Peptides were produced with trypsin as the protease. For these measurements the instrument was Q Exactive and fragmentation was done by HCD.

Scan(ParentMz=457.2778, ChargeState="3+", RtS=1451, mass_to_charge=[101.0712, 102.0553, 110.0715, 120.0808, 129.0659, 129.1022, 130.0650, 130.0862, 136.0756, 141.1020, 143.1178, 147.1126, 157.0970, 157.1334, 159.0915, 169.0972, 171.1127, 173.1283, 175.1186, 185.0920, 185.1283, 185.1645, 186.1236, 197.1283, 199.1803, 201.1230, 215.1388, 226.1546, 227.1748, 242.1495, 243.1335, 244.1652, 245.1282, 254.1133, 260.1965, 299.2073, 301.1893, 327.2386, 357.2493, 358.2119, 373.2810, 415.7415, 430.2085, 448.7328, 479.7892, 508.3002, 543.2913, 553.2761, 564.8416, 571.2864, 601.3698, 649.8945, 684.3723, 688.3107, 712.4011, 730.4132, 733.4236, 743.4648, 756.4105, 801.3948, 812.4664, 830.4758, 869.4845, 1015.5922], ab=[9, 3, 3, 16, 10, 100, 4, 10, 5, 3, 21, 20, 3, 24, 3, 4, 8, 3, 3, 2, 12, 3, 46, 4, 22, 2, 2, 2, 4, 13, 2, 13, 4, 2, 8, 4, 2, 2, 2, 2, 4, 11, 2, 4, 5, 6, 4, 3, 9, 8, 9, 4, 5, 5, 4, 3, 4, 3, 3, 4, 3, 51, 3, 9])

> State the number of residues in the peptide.
13 amino acid residues.

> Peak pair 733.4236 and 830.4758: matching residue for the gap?
They sit 97.0522 apart, and that matches proline (P) (residue mass 97.0528).

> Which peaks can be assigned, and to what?
147.1126	y1
260.1965	y2
373.2810	y3
733.4236	y6
830.4758	y7
415.7415	y7++
479.7892	y8++
1015.5922	y9
508.3002	y9++
564.8416	y10++
649.8945	y12++
129.0659	b2
242.1495	b3
129.1022	y1-H2O
130.0862	y1-NH3
358.2119	y6-H2O++
812.4664	y7-H2O
101.0712	a2
299.2073	int. IGK
571.2864	int. PSSWL
684.3723	int. PSSWLI
159.0915	W immonium

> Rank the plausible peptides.
AGLIGKPSSWLIK (confidence 99%)

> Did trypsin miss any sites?
No site was missed.

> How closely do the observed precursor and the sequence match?
The mass error is -1.0 ppm, as the calculated m/z is 457.2783.

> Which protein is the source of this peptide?
L-fucose isomerase (COPRO5265_0283, B5Y7A3, Coprothermobacter proteolyticus), residues 103 to 115.

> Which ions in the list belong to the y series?
y1, y2, y3, y6, y7, y8, y9, y10 and y12.